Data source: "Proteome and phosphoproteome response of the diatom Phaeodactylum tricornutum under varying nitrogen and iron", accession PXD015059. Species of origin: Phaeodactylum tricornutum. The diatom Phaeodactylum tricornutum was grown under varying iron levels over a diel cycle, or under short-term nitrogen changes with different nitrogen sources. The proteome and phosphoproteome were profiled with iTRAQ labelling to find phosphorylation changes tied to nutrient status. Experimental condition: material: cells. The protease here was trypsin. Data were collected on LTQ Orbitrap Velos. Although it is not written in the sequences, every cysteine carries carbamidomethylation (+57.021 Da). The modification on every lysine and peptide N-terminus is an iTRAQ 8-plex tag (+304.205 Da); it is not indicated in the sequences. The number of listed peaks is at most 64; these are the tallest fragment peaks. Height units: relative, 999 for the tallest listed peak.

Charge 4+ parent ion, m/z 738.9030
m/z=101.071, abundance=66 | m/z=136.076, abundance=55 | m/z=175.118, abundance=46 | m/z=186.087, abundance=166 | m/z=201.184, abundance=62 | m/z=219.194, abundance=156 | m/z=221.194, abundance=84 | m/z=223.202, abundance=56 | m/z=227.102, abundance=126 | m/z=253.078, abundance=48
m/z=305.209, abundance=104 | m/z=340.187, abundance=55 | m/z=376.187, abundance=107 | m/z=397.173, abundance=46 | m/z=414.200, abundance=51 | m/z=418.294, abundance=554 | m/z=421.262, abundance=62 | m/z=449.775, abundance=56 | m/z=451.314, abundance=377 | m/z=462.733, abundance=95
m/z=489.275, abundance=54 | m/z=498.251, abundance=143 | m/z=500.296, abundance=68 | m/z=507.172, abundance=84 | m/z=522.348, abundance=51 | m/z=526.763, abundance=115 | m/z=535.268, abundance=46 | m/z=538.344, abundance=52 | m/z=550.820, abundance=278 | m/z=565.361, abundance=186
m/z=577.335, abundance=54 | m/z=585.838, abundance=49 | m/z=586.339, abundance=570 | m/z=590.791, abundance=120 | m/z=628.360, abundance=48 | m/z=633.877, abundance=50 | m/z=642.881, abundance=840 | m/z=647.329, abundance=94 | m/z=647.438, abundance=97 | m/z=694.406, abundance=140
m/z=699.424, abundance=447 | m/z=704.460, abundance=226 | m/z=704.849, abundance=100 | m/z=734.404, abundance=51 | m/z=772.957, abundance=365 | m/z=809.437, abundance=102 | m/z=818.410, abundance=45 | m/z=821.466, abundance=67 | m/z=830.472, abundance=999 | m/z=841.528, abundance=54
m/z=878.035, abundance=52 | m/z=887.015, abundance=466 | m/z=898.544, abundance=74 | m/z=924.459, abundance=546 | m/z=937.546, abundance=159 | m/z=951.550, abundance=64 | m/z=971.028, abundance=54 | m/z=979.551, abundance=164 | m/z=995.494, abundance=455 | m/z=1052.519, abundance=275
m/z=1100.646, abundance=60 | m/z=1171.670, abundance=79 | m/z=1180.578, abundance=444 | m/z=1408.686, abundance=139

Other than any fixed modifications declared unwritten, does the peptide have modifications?
Nope.

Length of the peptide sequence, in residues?
Number of residues: 22.

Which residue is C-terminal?
The residue is lysine (K).

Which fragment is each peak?
451.314 y1 | 647.438 y3 | 704.460 y4 | 421.262 y5²⁺ | 898.544 y6 | 449.775 y6²⁺ | 500.296 y7²⁺ | 1100.646 y8 | 550.820 y8²⁺ | 1171.670 y9 | 586.339 y9²⁺ | 642.881 y10²⁺ | 699.424 y11²⁺ | 772.957 y12²⁺ | 830.472 y13²⁺ | 887.015 y14²⁺ | 979.551 y16²⁺ | 418.294 b1 | 565.361 b2 | 694.406 b3 | 809.437 b4 | 924.459 b5 | 995.494 b6 | 1052.519 b7 | 1180.578 b8 | 1408.686 b10 | 577.335 y9-H2O²⁺ | 633.877 y10-H2O²⁺ | 821.466 y13-H2O²⁺ | 971.028 y16-NH3²⁺ | 734.404 precursor-H2O⁴⁺ | 186.087 int GQ | 376.187 int LDF | 414.200 int GQLD | 507.172 int FEDD | 101.071 immonium Q

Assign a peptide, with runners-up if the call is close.
IFEDDAGQLDFLIATTGHGPVK [99%]

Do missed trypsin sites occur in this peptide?
No site was missed.